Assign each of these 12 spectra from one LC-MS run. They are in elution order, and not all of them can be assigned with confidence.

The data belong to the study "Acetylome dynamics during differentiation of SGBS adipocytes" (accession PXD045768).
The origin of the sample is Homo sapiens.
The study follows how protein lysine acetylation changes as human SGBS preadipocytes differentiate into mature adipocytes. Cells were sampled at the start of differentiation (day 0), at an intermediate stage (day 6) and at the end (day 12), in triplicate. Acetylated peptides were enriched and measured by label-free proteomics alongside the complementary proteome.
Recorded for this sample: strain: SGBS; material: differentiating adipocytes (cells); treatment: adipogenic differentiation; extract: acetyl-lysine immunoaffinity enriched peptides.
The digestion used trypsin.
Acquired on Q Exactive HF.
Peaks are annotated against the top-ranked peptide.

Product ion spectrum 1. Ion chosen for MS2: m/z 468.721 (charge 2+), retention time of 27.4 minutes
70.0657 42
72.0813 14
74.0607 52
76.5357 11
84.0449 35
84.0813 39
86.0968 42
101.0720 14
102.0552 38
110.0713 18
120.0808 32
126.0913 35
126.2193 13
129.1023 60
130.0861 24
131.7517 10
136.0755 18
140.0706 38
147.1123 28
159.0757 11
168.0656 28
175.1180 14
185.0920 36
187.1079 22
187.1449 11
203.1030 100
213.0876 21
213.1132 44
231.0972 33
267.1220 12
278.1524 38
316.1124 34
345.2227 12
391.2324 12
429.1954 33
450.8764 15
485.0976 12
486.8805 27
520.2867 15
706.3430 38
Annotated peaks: 74.0607: a_1 | 84.0449: imm E-H2O | 84.0813: imm K-NH3 | 86.0968: imm L/I | 102.0552: imm E | 129.1023: y_1-H2O | 130.0861: y_1-NH3 | 147.1123: y_1 | 203.1030: a_2 | 213.0876: b_2-H2O | 231.0972: b_2 | 278.1524: y_2 | 316.1124: EAD internal | 391.2324: y_3 | 429.1954: ADEL internal | 706.3430: y_6
Suggested sequence: TEADELMK (confident)
Elemental formula: C38H65N9O16S | Order not fixed by the main ion series: T1-E2, A3-E5

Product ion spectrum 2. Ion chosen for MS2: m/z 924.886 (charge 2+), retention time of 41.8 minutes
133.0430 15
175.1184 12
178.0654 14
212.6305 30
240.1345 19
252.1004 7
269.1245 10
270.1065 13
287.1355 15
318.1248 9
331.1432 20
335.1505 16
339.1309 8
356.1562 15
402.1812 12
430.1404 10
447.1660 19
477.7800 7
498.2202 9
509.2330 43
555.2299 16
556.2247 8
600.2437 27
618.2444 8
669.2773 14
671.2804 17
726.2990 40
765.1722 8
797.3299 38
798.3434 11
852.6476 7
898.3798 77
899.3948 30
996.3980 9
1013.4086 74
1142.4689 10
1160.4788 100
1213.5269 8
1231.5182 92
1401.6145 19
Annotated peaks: 133.0430: imm C(cam) | 175.1184: y_1 | 270.1065: b_3-H2O | 318.1248: y_2-NH3 | 331.1432: C[+57.0215]K[+42.0106] internal | 335.1505: y_2 | 402.1812: C[+57.0215]K[+42.0106]A internal | 430.1404: b_4-H2O | 498.2202: y_3 | 555.2299: y_4 | 600.2437: b_5-H2O | 618.2444: b_5 | 669.2773: y_5 | 671.2804: b_6-H2O | 726.2990: y_6 | 797.3299: y_7 | 898.3798: y_8 | 996.3980: y_9-NH3 | 1013.4086: y_9 | 1142.4689: y_10-H2O | 1160.4788: y_10 | 1213.5269: y_11-H2O | 1231.5182: y_11 | 1401.6145: y_12
Suggested sequence: EGTC[+57.0215]K[+42.0106]AFDTAGNGYC[+57.0215]R (confident)
Elemental formula: C75H113N23O28S2 | Order not fixed by the main ion series: E1-C4

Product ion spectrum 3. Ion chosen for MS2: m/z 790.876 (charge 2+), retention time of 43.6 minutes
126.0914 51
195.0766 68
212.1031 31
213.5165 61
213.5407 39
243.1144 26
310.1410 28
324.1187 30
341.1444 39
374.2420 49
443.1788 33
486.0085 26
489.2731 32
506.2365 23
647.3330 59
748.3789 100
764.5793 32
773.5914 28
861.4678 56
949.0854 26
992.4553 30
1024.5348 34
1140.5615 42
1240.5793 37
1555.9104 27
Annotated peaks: 126.0914: imm K(ac)-NH3 | 195.0766: b_2-NH3 | 212.1031: b_2 | 324.1187: b_3-NH3 | 341.1444: b_3 | 374.2420: y_3 | 443.1788: PETD internal | 489.2731: y_4 | 647.3330: y_6 | 748.3789: y_7 | 861.4678: y_8 | 1024.5348: y_9
Suggested sequence: NPETDYLTGTDGK[+42.0106]K (fairly confident); else NPETDYLTGTDGKK[+42.0106] (doubtful)
Elemental formula: C67H105N17O27 | Order not fixed by the main ion series: N1-P2, T4-D5, G9-T10, G12-K14

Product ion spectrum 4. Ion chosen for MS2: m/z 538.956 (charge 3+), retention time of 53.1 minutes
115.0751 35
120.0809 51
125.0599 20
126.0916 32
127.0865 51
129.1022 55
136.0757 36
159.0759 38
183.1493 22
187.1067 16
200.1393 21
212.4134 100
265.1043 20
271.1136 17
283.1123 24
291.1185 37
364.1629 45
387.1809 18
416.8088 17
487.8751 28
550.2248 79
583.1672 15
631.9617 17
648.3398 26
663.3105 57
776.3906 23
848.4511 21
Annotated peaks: 126.0916: imm K(ac)-NH3 | 129.1022: y_1-H2O | 187.1067: y_2-NH3 | 364.1629: y_3 | 550.2248: y_5 | 663.3105: y_6 | 776.3906: y_7
Suggested sequence: DK[+42.0106]PLKDVIIADC[+57.0215]GK with an M+1 precursor (doubtful); else DKPLK[+42.0106]DVIIADC[+57.0215]GK with an M+1 precursor (doubtful)

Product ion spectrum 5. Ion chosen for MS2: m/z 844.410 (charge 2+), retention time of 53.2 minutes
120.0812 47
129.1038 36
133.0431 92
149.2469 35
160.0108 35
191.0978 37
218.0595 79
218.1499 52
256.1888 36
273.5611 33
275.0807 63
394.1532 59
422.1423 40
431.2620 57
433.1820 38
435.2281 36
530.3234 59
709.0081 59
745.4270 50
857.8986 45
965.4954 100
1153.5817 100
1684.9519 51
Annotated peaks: 120.0812: imm F | 129.1038: y_1-H2O | 133.0431: imm C(cam) | 218.1499: y_2 | 275.0807: GC[+57.0215]G internal | 431.2620: y_4 | 530.3234: y_5 | 745.4270: y_8 | 965.4954: y_10 | 1153.5817: y_12
Suggested sequence: IGC[+57.0215]GFSTGYGSAVNVAK (fairly confident)
Elemental formula: C73H114N20O24S | Order not fixed by the main ion series: I1-F5, S6-T7, G8-Y9, G10-A12, N14-V15, A16-K17

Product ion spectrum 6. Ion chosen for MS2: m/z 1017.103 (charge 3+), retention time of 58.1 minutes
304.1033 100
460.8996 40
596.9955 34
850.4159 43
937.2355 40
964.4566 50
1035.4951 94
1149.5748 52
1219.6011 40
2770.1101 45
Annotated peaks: 964.4566: y_10 | 1035.4951: y_11 | 1219.6011: y_13
Suggested sequence: EDEK[+42.0106]GDDVDDPEN[+0.9840]QNSALADTDASGGLTK (doubtful); else EDEK[+42.0106]GDDVDDPENQN[+0.9840]SALADTDASGGLTK (doubtful); else EDEK[+42.0106]GDDVDDPENQ[+0.9840]NSALADTDASGGLTK (doubtful)

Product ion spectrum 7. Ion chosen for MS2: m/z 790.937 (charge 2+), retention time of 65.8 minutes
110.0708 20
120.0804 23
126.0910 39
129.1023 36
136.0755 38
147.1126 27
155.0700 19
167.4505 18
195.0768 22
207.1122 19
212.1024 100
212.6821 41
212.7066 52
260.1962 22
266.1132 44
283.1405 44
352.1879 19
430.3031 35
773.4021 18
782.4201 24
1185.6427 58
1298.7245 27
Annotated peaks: 126.0910: imm K(ac)-NH3 | 129.1023: y_1-H2O | 147.1126: y_1 | 195.0768: b_2-NH3 | 212.1024: b_2 | 260.1962: y_2 | 266.1132: b_3-NH3 | 283.1405: b_3 | 430.3031: y_4 | 782.4201: precursor-NH3 2+ | 1185.6427: y_10 | 1298.7245: y_11
Suggested sequence: NPALNDNLEK[+42.0106]GLLK (fairly confident)
Elemental formula: C69H117N19O23 | Order not fixed by the main ion series: N1-P2, N5-K10, G11-L12

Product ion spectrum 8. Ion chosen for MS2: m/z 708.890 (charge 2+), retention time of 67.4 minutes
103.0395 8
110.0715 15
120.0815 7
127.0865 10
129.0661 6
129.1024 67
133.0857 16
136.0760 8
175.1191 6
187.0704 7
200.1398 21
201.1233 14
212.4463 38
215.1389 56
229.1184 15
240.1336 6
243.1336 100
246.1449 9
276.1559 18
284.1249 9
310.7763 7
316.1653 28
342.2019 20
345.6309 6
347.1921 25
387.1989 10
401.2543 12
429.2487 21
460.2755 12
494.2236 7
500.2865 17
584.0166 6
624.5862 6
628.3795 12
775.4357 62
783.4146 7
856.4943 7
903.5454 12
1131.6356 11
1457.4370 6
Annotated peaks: 120.0815: imm F | 200.1398: AK internal | 201.1233: EV-CO internal | 215.1389: a_2 | 229.1184: EV internal | 243.1336: b_2 | 276.1559: y_2 | 316.1653: PFA internal | 342.2019: b_3 | 347.1921: y_3 | 429.2487: PFAI internal | 460.2755: y_4 | 500.2865: PFAIA internal | 628.3795: PFAIAK internal | 775.4357: y_7
Suggested sequence: IEVEK[+42.0106]PFAIAKE with an M+1 precursor (fairly confident)
Elemental formula: C66H106N14O20 | Order not fixed by the main ion series: I1-E2, E4-K5, P6-A8, K11-E12

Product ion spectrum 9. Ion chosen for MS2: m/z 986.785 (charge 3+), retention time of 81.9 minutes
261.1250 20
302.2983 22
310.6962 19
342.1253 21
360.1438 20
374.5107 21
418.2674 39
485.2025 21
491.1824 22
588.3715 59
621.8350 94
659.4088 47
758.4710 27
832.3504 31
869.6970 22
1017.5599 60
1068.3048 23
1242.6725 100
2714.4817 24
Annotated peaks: 418.2674: y_3 | 485.2025: PGAGSD internal | 491.1824: b_4 | 588.3715: y_5 | 621.8350: y_13 2+ | 659.4088: y_6 | 758.4710: y_7 | 832.3504: b_7 | 1017.5599: y_10 | 1242.6725: y_13
Suggested sequence: MTEEPLMC[+57.0215]AYC[+57.0215]VTEPGAGSDVAGIK[+42.0106]TK with an M+1 precursor (fairly confident)
Elemental formula: C124H201N31O44S4 | Order not fixed by the main ion series: M1-E4, P5-M7, C8-E14, P15-A17, G18-D20, G23-I24, K25-K27

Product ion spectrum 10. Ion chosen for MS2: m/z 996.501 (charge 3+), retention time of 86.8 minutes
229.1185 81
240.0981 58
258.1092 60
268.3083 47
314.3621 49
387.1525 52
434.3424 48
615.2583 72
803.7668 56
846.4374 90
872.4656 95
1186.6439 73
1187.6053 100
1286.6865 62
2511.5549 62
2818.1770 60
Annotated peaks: 229.1185: b_2 | 240.0981: EQ-H2O internal | 258.1092: EQ internal | 387.1525: EEQ internal | 615.2583: b_5 | 846.4374: y_7 | 872.4656: y_15 2+ | 1186.6439: y_21 2+ | 1187.6053: y_10 | 1286.6865: y_11
Suggested sequence: VEEQEPELTSTPNFVVEVIK[+42.0106]NDDGKK with an M+1 precursor (doubtful); else VEEQEPELTSTPNFVVEVIKNDDGK[+42.0106]K with an M+1 precursor (doubtful)

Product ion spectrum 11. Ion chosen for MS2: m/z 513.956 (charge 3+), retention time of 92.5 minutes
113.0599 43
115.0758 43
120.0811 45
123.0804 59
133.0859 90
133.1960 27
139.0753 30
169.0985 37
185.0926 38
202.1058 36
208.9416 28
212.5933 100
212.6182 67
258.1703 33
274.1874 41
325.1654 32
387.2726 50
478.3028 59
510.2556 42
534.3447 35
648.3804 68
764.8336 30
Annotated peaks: 120.0811: imm F | 169.0985: b_2 | 274.1874: y_2 | 387.2726: y_3 | 510.2556: PPSID internal | 534.3447: y_4 | 648.3804: y_5
Suggested sequence: APPPSIDLTNFLVR (fairly confident)
Elemental formula: C71H114N18O20 | Order not fixed by the main ion series: A1-P2, P3-T9, V13-R14

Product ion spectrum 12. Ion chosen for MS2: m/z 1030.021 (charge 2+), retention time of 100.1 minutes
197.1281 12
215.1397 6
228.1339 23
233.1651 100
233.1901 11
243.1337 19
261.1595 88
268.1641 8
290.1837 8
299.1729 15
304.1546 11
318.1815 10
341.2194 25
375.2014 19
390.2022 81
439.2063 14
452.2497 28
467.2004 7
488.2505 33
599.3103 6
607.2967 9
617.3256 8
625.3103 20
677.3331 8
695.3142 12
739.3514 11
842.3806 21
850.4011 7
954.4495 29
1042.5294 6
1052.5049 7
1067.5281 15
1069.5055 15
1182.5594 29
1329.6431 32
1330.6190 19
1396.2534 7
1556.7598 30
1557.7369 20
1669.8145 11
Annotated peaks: 215.1397: LE-CO internal | 228.1339: GK[+42.0106] internal | 233.1651: a_2 | 243.1337: LE internal | 261.1595: b_2 | 268.1641: PLG internal | 290.1837: K[+42.0106]F-CO internal | 318.1815: K[+42.0106]F internal | 341.2194: IGK[+42.0106] internal | 375.2014: GK[+42.0106]F internal | 390.2022: b_3 | 467.2004: SQNH internal | 488.2505: y_5 | 625.3103: y_6 | 739.3514: y_7 | 850.4011: y_8-NH3 | 954.4495: y_9 | 1067.5281: y_10 | 1182.5594: y_11 | 1329.6431: y_12 | 1556.7598: y_14 | 1669.8145: y_15
Suggested sequence: FLEIGK[+42.0106]FDLSQNHPLGMA (confident)
Elemental formula: C94H143N23O27S | Order not fixed by the main ion series: F1-L2, G5-K6, S10-Q11, P14-A18